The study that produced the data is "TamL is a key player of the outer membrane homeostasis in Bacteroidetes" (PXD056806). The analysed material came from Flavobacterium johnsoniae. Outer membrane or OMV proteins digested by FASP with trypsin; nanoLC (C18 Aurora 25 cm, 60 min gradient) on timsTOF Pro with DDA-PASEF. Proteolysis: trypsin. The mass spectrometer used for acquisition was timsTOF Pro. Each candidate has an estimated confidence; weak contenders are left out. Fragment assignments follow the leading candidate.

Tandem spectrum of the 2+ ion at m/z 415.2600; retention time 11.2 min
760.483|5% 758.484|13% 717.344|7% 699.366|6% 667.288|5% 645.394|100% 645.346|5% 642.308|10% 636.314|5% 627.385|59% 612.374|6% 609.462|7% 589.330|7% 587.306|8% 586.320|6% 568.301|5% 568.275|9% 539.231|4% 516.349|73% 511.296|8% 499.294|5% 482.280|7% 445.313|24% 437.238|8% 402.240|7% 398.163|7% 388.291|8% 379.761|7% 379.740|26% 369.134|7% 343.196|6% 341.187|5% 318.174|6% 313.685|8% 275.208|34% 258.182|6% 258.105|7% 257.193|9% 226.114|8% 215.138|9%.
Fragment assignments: {"258.182": "y2-17", "275.208": "y2", "379.740": "y7(2+)", "388.291": "y3", "445.313": "y4", "516.349": "y5", "627.385": "y6-18", "645.394": "y6", "758.484": "y7"}
Possible identities:
#1 ALEAGLKK (0.99)
Mods: none
Formula: C37H68N10O11
Error: -1.8 ppm
Explained intensity: 62%
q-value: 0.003
Protein match: Small ribosomal subunit protein uS11 (rpsK, A5FN17)
Location: 72-79
Organism: Flavobacterium johnsoniae
Stretches of unproven order: none